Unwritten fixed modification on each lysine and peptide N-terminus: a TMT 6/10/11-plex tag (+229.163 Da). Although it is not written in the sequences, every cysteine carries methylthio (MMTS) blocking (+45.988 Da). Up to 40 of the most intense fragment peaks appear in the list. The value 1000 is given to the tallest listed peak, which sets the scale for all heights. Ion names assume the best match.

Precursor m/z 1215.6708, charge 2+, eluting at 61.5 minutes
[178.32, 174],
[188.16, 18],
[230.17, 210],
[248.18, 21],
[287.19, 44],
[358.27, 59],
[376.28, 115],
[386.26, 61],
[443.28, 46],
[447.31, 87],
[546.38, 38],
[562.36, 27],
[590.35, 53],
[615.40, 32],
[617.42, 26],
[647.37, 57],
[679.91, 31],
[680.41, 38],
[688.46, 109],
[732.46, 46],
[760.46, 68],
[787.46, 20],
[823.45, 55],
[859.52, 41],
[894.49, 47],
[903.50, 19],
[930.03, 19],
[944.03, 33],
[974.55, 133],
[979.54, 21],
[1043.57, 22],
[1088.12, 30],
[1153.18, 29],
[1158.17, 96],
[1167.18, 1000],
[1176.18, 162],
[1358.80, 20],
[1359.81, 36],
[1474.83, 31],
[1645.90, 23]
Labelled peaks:
376.28: y1 +K
447.31: y2 +A
546.38: y3 +V
617.42: y4 +A
688.46: y5 +A
287.19: b1 +G
386.26: b2 +V
443.28: b3 +G
590.35: b4 +F
647.37: b5 +G
760.46: b6 +L
859.52: b7 +V
974.55: b8 +D
1358.80: y9-H3PO4
679.91: y9-H3PO4 2+
1043.57: b9-H3PO4
358.27: a2
562.36: a4
732.46: a6
230.17: intact tag
680.41: y9-H3PO4 2+ iso1
Best match: GVGFGLVDS(+79.97)EKDAAVAK
Confidence: very high
Precursor mass error: +3.9 ppm
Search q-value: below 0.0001
Source protein: Calsequestrin-1 (Casq1, O09165)
Residues: 103-119
Precursor neutral mass: 2429.327 Da
Order not fixed by the main ion series: S9-D12

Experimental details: The sample originates from Mus musculus. Conditions of this sample: strain: C57BL/6J; material: quadriceps muscle; extract: TiO2 phosphopeptide enrichment (acetyl-lysine flow-through); sex: male; mixed groups: young, aged, aged + Corylin, pooled reference. Peptides were produced with trypsin as the protease. MS/MS acquired on Orbitrap Fusion Lumos.